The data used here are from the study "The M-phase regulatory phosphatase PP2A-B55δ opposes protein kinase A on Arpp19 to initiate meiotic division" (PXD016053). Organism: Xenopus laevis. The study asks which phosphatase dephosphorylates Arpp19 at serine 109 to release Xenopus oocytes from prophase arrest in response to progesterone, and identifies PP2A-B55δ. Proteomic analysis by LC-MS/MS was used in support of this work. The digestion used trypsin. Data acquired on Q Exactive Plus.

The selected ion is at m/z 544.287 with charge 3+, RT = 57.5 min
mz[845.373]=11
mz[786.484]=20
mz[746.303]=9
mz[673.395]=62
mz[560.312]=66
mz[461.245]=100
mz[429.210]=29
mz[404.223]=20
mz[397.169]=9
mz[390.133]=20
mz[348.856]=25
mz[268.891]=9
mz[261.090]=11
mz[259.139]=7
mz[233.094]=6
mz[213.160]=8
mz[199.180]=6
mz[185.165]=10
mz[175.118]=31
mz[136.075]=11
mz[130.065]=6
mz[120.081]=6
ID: MEEIDQVILVGGATR, confident, 99%
Formula: C69H119N19O24S; Monoisotopic mass: 1629.8396 Da; Backbone bonds with an ion: 9 of 14; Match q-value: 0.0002; Precursor neutral mass: 1629.839 Da
Peak labels: {"y1": 175.118, "int VI-28": 185.165, "int VI": 213.160, "a2": 233.094, "y2-17": 259.139, "b2": 261.090, "b3": 390.133, "y4": 404.223, "y5": 461.245, "y6": 560.312, "y7": 673.395, "b6": 746.303, "y8": 786.484, "b7": 845.373}